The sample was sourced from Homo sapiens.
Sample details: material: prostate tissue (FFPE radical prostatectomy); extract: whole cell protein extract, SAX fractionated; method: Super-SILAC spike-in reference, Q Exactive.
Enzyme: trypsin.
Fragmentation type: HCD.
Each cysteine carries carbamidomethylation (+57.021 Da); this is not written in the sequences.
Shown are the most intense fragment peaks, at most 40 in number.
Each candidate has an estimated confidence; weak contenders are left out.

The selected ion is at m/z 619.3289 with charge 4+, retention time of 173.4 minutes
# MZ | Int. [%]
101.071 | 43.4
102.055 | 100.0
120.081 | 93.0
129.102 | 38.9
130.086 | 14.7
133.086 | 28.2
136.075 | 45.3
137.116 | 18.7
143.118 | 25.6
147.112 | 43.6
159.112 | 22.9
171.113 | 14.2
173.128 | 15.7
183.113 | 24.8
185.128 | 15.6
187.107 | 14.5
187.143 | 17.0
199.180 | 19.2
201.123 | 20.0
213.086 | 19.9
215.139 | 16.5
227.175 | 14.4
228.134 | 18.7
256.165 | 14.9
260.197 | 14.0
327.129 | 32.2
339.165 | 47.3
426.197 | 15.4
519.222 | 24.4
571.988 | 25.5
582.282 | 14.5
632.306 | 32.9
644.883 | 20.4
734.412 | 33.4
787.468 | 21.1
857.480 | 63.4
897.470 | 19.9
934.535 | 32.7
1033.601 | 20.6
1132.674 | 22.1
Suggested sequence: GM[Oxidation]SLNLEPDNVGVVVFGNDKLIK, 99%
Species: Homo sapiens
Peak labels: Imm-E = 102.055, Imm-F = 120.081, y1-H2O = 129.102, y1-NH3 = 130.086, y1 = 147.112, y3++ = 187.143, int(VGV) = 256.165, y2 = 260.197, int(PDN) = 327.129, int(PDNV) = 426.197, b5 = 519.222, y16+++ = 571.988, b6 = 632.306, y12++ = 644.883, y7 = 787.468, y16++ = 857.480, y8 = 934.535, y9 = 1033.601, y10 = 1132.674